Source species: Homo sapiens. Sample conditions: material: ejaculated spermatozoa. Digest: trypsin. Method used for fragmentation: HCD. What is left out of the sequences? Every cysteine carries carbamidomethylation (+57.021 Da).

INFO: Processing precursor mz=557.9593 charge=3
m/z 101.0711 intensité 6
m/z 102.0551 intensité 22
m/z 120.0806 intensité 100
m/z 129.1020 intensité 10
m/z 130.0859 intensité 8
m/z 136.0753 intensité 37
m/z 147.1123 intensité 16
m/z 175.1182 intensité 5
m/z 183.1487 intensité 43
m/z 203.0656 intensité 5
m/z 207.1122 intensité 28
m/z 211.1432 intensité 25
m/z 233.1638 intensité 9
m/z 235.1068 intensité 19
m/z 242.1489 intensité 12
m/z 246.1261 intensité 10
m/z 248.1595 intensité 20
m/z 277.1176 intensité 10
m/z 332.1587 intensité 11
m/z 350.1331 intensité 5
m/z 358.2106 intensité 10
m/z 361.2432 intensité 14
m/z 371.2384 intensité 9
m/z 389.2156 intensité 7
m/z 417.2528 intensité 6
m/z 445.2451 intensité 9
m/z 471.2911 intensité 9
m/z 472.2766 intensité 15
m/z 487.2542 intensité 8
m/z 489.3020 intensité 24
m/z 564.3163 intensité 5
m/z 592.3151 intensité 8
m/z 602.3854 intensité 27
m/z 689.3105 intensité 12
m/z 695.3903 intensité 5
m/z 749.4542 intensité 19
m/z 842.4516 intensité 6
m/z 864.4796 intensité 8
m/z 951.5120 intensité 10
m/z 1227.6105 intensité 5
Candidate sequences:
1) YAPIFESDFIQITK, probability 99%
Molecular formula: C80H118N16O23 | Calculated mass: 1670.8556 Da | Precursor mass error: +0.3 ppm | Bonds covered: 12 of 13 | Protein: Golgi-associated RAB2 interactor protein 4 (GARIN4, Q8IYT1) | Location: 42-55 | Protein's organism: Homo sapiens | Residues whose order the peaks leave open: Y1-A2
Marked peaks:
| m/z | ion |
|---|---|
| 101.0711 | imm(Q) |
| 102.0551 | imm(E) |
| 120.0806 | imm(F) |
| 129.1020 | y1-H2O |
| 130.0859 | y1-NH3 |
| 136.0753 | imm(Y) |
| 147.1123 | y1 |
| 183.1487 | internal PI-CO |
| 203.0656 | internal SD |
| 207.1122 | a2 |
| 211.1432 | internal PI |
| 235.1068 | b2 |
| 242.1489 | internal IQ |
| 248.1595 | y2 |
| 277.1176 | internal FE |
| 332.1587 | b3 |
| 350.1331 | internal SDF |
| 358.2106 | internal PIF |
| 361.2432 | y3 |
| 389.2156 | internal FIQ |
| 445.2451 | b4 |
| 471.2911 | y4-H2O |
| 472.2766 | y4-NH3 |
| 487.2542 | internal PIFE |
| 489.3020 | y4 |
| 564.3163 | a5 |
| 592.3151 | b5 |
| 602.3854 | y5 |
| 689.3105 | internal PIFESD |
| 749.4542 | y6 |
| 864.4796 | y7 |
| 951.5120 | y8 |
| 1227.6105 | y10 |